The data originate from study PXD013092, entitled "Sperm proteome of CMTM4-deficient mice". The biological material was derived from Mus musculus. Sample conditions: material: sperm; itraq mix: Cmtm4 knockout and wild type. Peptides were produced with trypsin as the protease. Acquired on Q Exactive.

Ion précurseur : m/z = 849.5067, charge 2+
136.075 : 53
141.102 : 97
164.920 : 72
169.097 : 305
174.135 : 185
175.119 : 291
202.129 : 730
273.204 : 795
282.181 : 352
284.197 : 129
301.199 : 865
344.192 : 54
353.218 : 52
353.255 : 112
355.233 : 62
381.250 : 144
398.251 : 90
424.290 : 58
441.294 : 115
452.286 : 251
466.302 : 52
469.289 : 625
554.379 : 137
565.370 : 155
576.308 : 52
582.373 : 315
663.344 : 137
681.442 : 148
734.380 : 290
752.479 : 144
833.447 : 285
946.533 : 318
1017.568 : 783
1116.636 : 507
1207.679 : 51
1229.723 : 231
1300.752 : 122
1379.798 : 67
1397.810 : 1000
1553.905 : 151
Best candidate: [iTRAQ4plex]-GVPALVALVASSQSVR
Estimated confidence: 0.99
Competing matches: none found
Molecular formula: C72[13C]3H132N21[15N]O22
Calculated monoisotopic mass: 1696.9958 Da
Precursor error: +1.8 ppm
Bonds covered: 12 of 15
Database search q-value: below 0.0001
Organism: Mus musculus
What each peak is: 175.12 -> y1, 576.31 -> y5, 663.34 -> y6, 734.38 -> y7, 833.45 -> y8, 946.53 -> y9, 1017.57 -> y10, 1116.64 -> y11, 1229.72 -> y12, 1300.75 -> y13, 1397.81 -> y14, 202.13 -> b1, 301.20 -> b2, 398.25 -> b3, 469.29 -> b4, 582.37 -> b5, 681.44 -> b6, 752.48 -> b7, 344.19 -> y3-17, 1379.80 -> y14-18, 174.14 -> a1, 273.20 -> a2, 441.29 -> a4, 554.38 -> a5, 141.10 -> int PA-28, 169.10 -> int PA, 282.18 -> int PAL, 284.20 -> int ALV, 355.23 -> int ALVA, 381.25 -> int VPAL, 452.29 -> int PALVA, 565.37 -> int PALVAL